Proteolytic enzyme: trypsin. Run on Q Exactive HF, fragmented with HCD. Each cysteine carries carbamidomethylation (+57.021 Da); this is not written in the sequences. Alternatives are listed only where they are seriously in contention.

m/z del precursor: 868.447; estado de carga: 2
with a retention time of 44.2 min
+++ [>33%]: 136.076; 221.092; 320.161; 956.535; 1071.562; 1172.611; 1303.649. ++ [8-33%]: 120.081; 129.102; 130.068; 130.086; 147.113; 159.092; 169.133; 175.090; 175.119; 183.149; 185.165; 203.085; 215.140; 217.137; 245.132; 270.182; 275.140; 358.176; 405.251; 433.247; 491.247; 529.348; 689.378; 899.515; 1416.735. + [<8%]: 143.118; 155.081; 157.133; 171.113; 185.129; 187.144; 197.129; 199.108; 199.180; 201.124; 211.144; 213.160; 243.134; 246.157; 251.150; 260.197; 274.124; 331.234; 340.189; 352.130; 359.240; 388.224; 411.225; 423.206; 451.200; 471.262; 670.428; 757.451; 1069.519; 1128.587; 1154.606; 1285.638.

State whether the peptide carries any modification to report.
Modifications to report: none.

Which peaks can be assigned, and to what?
y1 175.119, y2 246.157, y3 359.240, y5 529.348, y6 689.378, y8 899.515, y9 956.535, y10 1071.562, y11 1172.611, y12 1303.649, y13 1416.735, b2 221.092, b3 320.161, b4 433.247, y11-H2O 1154.606, y12-H2O 1285.638, a4 405.251, int. GL-CO 143.118, int. GP 155.081, int. LA-CO 157.133, int. GL 171.113, int. PL-CO 183.149, int. LA 185.129, int. VL-CO 185.165, int. PL 211.144, int. VL 213.160, int. LM-CO 217.137, int. LM 245.132, int. GVL 270.182, int. LC 274.124, immonium Y 136.076

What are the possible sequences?
YGVLMTDGPLCGLLAR - 99%

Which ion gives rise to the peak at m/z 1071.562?
That's y10 at m/z 1071.562, in other words the last 10 residues (DGPLCGLLAR), charge 1+.

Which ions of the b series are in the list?
b2, b3 and b4.

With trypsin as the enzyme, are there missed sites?
Count: 0.